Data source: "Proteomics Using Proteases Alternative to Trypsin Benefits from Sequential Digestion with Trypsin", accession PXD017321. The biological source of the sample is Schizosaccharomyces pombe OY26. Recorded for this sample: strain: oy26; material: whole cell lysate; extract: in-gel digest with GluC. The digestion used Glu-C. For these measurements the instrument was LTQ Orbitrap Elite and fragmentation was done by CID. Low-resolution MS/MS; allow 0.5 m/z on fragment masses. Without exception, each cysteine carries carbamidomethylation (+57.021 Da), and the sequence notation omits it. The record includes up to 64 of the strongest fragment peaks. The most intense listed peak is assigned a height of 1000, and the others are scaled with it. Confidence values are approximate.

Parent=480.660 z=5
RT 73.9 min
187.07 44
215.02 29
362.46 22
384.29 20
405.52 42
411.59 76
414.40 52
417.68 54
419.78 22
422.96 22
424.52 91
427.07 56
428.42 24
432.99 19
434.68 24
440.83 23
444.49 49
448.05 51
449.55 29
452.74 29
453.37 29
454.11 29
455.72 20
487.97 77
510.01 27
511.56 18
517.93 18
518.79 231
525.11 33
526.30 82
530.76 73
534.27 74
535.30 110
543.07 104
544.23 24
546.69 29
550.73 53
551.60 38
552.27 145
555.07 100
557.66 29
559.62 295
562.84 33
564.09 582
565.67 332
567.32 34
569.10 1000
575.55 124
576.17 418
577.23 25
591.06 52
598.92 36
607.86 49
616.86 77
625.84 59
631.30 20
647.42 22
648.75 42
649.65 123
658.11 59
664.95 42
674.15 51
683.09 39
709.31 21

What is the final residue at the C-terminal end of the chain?
Glutamate (E).

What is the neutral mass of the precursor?
The value is 2398.264 Da, the product of (m/z − 1.00728) and 5.

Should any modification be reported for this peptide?
No modifications to list.

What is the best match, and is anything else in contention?
  KYYPRLTLDFQTNKRIVDE (prob. 0.85)
  something else (prob. 0.15)

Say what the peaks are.
518.79 → b8^2
535.30 → b4-17
543.07 → y9-18^2
552.27 → b4
576.17 → b9^2
631.30 → y5
649.65 → b10^2